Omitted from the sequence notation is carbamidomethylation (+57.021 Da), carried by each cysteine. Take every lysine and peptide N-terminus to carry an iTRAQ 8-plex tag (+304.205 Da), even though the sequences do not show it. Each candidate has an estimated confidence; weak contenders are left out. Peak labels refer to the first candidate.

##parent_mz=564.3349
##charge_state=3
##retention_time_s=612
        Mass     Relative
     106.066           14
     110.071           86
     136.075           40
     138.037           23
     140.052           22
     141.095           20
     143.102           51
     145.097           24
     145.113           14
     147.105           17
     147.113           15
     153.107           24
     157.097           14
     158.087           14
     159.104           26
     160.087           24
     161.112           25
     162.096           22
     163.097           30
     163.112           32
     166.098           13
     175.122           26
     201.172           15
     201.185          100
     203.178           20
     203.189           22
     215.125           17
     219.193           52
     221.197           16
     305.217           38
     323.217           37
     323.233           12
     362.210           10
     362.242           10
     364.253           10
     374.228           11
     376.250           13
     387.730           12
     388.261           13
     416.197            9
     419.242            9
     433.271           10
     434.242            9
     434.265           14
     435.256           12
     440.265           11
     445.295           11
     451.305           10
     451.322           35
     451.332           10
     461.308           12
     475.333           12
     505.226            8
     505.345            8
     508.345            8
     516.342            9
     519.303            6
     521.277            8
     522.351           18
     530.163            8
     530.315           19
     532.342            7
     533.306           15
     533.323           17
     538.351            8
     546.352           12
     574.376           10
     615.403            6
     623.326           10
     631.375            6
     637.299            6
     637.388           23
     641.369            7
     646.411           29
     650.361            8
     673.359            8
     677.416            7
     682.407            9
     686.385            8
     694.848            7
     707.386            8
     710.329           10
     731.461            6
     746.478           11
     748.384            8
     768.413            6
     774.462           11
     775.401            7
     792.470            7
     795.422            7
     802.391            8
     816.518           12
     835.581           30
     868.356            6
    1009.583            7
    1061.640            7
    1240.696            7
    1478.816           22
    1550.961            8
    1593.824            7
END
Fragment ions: y1 +K (451.322); y2 +A (522.351); y3 +D (637.388); y4++ +H (387.730); b1 +E (434.265); b2 +V (533.323); b3 +L (646.411); b5 +VA (816.518); b9 (1240.696); immonium H (110.071); cleaved tag (305.217)
Rank 1: EVLVATHDAK (confidence 90%)
Formula: C61[13C]14H127N19[15N]2O22 | Share of listed intensity explained: 18% | Bonds covered: 8 of 9 | Stretches of unproven order: V4-A5

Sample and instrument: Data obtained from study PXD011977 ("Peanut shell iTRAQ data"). The specimen is from Arachis hypogaea. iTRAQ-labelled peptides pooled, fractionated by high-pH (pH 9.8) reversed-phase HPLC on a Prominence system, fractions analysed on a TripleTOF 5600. Digestion of the proteins employed trypsin. Tandem mass spectra were obtained on TripleTOF 5600.